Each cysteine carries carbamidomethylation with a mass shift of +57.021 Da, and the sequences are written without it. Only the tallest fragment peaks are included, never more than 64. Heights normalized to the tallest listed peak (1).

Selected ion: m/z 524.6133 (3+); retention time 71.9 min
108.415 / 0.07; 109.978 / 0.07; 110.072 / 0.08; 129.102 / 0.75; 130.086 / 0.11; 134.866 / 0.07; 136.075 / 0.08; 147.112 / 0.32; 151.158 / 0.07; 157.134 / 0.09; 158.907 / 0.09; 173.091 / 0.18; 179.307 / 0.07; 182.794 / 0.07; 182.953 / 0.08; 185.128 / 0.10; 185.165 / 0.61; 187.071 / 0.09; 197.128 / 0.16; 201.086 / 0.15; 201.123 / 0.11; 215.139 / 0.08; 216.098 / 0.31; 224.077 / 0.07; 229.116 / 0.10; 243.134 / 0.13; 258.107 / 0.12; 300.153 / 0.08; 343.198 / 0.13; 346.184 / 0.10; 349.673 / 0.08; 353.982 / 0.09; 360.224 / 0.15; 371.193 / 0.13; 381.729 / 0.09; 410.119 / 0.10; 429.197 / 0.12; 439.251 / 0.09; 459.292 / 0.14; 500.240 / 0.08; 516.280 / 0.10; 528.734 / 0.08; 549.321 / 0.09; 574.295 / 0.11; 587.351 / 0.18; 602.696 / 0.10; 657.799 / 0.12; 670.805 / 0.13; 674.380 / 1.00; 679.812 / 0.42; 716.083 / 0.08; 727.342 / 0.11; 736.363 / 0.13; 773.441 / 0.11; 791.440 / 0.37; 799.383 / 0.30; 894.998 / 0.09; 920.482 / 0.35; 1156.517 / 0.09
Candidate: IAEGLEADVSQVNVK (0.99)
Mods: none; Formula: C67H114N18O25; Calculated mass: 1570.8203 Da; Error: -1.4 ppm; Matched intensity: 39%; Bond coverage: 8 of 14; From protein: 2-C-methyl-D-erythritol 2,4-cyclodiphosphate synthase (ispF, Q06756); Location: 117-131; Observed mass: 1570.818 Da; Order taken from the database: I1-A2, E3-G4, L5-D8, N13-V14
Fragment assignments: y1 147.112, y3 360.224, y4 459.292, y5 587.351, y6 674.380, b2 185.128, b4 371.193, b8 799.383, y1-H2O 129.102, y1-NH3 130.086, y3-NH3 343.198, a2 157.134, int AEG 258.107, int EGL 300.153, int EGLE 429.197

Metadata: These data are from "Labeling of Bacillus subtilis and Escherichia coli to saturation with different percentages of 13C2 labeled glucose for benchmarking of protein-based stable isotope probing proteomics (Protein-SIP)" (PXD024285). Species listed for the study: Escherichia coli and Bacillus subtilis subsp. subtilis 6051-HGW. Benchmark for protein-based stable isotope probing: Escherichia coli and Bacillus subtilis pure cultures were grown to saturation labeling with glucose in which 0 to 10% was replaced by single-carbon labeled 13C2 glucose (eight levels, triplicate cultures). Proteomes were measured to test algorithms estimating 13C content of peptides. The sample: strain: ATCC 6051; material: cells; medium: Bacillus minimal medium with glucose; treatment: glucose-2-13C labeling; dose: 0% 13C2 glucose (natural abundance). For digestion, trypsin was used. Precursors were fragmented using HCD; instrument: Q Exactive Plus.